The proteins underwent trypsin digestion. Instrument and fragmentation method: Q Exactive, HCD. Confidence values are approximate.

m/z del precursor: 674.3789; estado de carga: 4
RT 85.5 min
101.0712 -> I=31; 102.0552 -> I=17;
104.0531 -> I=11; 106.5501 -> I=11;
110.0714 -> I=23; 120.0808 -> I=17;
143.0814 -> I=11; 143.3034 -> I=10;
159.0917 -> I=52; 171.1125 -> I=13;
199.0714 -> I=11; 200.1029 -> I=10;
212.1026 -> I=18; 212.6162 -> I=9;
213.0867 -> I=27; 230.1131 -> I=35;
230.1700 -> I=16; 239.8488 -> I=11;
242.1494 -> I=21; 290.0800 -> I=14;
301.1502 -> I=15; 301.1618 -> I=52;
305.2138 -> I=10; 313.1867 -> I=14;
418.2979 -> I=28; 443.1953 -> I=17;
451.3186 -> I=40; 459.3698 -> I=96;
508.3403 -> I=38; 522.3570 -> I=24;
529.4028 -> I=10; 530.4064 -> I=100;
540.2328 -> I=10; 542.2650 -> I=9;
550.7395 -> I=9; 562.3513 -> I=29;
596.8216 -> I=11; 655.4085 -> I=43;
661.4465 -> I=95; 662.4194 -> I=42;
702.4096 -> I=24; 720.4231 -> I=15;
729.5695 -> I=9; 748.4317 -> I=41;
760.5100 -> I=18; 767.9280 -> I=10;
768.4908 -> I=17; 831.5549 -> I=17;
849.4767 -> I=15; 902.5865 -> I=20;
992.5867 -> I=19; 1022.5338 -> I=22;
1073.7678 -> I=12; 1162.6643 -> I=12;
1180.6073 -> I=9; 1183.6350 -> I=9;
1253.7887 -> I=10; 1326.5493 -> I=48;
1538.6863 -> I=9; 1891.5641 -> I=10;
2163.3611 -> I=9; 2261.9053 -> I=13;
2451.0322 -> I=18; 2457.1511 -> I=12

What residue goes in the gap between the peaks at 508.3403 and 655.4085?
The spacing of 147.0682 matches phenylalanine (F), whose residue mass is 147.0684.

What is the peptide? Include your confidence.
{"(tmtpro)-ISGWTQALPDMVVSHLFGK(tmtpro)": "99%"}

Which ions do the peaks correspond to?
  159.0917 W immonium
  655.4085 y3
  748.4317 b4
  451.3186 y1
  508.3403 y2
  101.0712 Q immonium
  562.3513 b3
  418.2979 b1
  110.0714 H immonium
  992.5867 y6
  768.4908 y4
  443.1953 internal PDMV
  120.0808 F immonium
  301.1502 internal TQA
  849.4767 b5
  313.1867 internal QAL
  104.0531 M immonium
  305.2138 tag ion
  542.2650 internal PDMVV